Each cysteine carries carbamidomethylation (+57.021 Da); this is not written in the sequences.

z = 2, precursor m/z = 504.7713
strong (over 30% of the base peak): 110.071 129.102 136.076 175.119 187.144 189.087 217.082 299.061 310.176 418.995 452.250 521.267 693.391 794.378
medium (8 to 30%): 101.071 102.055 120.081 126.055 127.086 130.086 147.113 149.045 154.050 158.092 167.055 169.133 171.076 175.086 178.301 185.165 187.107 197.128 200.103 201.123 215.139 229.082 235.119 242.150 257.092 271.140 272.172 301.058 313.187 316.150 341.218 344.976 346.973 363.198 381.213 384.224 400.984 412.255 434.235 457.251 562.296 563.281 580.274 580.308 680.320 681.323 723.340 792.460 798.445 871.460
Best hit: SEVIQAAYK
How sure: 0.99
Calculated monoisotopic mass: 1007.5288 Da; Mass error: -0.7 ppm; Cleavages seen: 7 of 8; Order not fixed by the main ion series: S1-E2
Ions assigned: 101.071 is Imm-Q | 102.055 is Imm-E | 129.102 is y1-H2O | 130.086 is y1-NH3 | 136.076 is Imm-Y | 147.113 is y1 | 189.087 is a2 | 217.082 is b2 | 271.140 is int(QAA) | 310.176 is y2 | 313.187 is int(IQA) | 316.150 is b3 | 341.218 is int(VIQ) | 381.213 is y3 | 384.224 is int(IQAA) | 412.255 is int(VIQA) | 452.250 is y4 | 563.281 is y5-NH3 | 580.308 is y5 | 693.391 is y6 | 792.460 is y7

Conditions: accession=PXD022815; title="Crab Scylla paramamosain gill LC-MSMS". Sample source (organism): Scylla paramamosain. The enzyme used for digestion was trypsin. For these measurements the instrument was Orbitrap Fusion Lumos and fragmentation was done by HCD.